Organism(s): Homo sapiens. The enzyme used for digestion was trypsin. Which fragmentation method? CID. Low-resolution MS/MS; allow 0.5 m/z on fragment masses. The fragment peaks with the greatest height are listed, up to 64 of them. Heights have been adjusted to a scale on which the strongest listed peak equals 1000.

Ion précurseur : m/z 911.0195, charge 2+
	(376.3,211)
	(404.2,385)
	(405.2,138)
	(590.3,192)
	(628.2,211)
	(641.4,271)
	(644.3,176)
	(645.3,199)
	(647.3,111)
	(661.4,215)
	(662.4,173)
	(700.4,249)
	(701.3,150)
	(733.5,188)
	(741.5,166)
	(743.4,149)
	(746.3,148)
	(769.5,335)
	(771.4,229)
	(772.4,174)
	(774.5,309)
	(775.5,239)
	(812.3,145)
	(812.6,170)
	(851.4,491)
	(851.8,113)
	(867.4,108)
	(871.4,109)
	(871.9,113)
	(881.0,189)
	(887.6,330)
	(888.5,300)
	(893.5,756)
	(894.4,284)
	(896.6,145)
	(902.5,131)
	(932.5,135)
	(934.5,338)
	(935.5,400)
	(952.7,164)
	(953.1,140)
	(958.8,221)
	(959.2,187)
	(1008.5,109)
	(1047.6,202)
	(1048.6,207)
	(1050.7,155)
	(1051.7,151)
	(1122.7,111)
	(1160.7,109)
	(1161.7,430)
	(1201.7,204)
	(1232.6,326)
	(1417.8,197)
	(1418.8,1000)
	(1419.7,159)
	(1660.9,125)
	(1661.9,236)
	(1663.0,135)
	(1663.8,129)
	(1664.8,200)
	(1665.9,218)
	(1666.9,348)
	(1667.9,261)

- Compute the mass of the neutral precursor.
  Multiplying (m/z − 1.00728) by 2 gives a neutral mass of 1820.024 Da.

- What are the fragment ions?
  {"700.4": "y8", "771.4": "y9", "934.5": "y10", "1047.6": "y11", "1160.7": "y12", "1417.8": "y14", "404.2": "b1", "590.3": "b2", "661.4": "b3", "774.5": "b4", "887.6": "b5", "1050.7": "b6", "376.3": "a1", "405.2": "b1 isotope"}

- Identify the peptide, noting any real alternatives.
  (tmtpro)-VWALLYAGGPSGVAR 0.99

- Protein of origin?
  Docking protein 3 (DOK3, Q7L591), residues 84 to 98.

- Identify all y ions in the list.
  y8, y9, y10, y11, y12 and y14.

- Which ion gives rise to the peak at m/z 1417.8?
  The ion y14 accounts for m/z 1417.8: the last 14 residues (WALLYAGGPSGVAR), charge 1+.